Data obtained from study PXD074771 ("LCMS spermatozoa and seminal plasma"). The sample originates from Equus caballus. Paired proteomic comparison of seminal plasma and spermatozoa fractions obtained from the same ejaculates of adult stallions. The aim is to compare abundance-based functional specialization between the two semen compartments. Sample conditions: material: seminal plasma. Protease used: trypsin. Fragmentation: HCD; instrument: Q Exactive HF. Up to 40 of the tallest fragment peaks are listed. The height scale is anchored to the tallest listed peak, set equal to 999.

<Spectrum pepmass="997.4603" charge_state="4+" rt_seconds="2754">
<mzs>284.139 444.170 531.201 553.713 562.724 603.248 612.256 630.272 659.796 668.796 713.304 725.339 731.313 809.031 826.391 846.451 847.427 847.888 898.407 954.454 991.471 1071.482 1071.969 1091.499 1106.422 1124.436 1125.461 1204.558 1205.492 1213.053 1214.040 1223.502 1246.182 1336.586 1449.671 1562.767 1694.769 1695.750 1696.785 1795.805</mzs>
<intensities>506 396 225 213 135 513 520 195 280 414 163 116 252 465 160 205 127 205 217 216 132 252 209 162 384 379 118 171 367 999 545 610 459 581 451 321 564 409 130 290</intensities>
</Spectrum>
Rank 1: TYHTC[Carbamidomethyl]TTDGSVLLIPWC[Carbamidomethyl]SVTPDYDLHGAWK[Carbamidomethyl]YC[Carbamidomethyl]I (0.35)
Measured neutral mass: 3985.812 Da
Ions assigned:
mz,ion
1213.053,y19++
1223.502,b11+
1336.586,b12+
1694.769,y13+
612.256,b11++
603.248,b11-H2O++
284.139,int PW
809.031,y19+++
1449.671,b13+
668.796,b12++
444.170,int PWC[Carbamidomethyl]
1106.422,b10-H2O+
1124.436,b10+
1205.492,b11-H2O+
1562.767,b14+
1795.805,y14+
659.796,b12-H2O++
1071.482,y17++
531.201,int PWC[Carbamidomethyl]S
898.407,y14++
954.454,y7+
553.713,b10-H2O++
847.888,y13++
630.272,int PWC[Carbamidomethyl]SV
1091.499,y8+
826.391,y5+
562.724,b10++
991.471,y16++
725.339,b13++